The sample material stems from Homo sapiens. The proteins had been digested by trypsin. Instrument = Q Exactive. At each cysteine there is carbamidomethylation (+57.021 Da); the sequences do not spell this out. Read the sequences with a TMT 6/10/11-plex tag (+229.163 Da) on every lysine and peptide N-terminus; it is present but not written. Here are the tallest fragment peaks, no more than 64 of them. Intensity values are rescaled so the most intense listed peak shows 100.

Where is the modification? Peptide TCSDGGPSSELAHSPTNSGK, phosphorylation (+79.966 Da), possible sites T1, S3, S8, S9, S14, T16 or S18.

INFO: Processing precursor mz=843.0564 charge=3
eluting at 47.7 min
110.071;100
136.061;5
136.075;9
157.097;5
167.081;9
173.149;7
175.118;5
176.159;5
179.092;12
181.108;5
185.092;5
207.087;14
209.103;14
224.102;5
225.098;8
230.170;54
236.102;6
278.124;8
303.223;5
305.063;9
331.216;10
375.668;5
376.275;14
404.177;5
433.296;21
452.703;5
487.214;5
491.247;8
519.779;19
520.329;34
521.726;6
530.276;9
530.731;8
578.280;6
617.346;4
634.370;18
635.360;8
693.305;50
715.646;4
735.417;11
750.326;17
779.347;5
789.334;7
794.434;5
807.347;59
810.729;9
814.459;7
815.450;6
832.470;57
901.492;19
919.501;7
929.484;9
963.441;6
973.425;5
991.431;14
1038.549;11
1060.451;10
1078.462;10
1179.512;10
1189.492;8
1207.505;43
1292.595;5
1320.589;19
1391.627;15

The modification is placed on S14, which gives TCSDGGPSSELAHS[Phospho]PTNSGK. Putting the modification on S14 matches y5 at 735.417 and y6 at 832.470; putting it on T16 does not. Checked against y3 at 520.329, y4 at 634.370 and y6 at 832.470: S14 fits, no fit for S18. There is a fit between b10 at 1207.505, b11 at 1320.589 and b12 at 1391.627 and S14, and none between b10 at 1207.505, b11 at 1320.589 and b12 at 1391.627 and S9.

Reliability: 99%
Assigned peaks: [(376.275, "y1 +K"), (433.296, "y2 +G"), (520.329, "y3 +S"), (634.370, "y4 +N"), (735.417, "y5 +T"), (832.470, "y6 +P"), (331.216, "b1 +T"), (491.247, "b2 +C"), (578.280, "b3 +S"), (693.305, "b4 +D"), (750.326, "b5 +G"), (807.347, "b6 +G"), (991.431, "b8 +PS"), (1078.462, "b9 +S"), (1207.505, "b10 +E"), (1320.589, "b11 +L"), (1391.627, "b12 +A"), (617.346, "y4-17"), (814.459, "y6-18"), (815.450, "y6-17"), (901.492, "y7-98"), (1038.549, "y8-98"), (519.779, "y8-98^2"), (789.334, "b6-18"), (973.425, "b8-18"), (1060.451, "b9-18"), (1189.492, "b10-18"), (303.223, "a1"), (779.347, "a6"), (963.441, "a8"), (1179.512, "a10"), (1292.595, "a11"), (157.097, "internal PS-28"), (167.081, "internal PS-18"), (181.108, "internal AH-28"), (185.092, "internal PS"), (209.103, "internal AH"), (305.063, "internal HS[Phospho]"), (110.071, "immonium H"), (230.170, "tag ion")]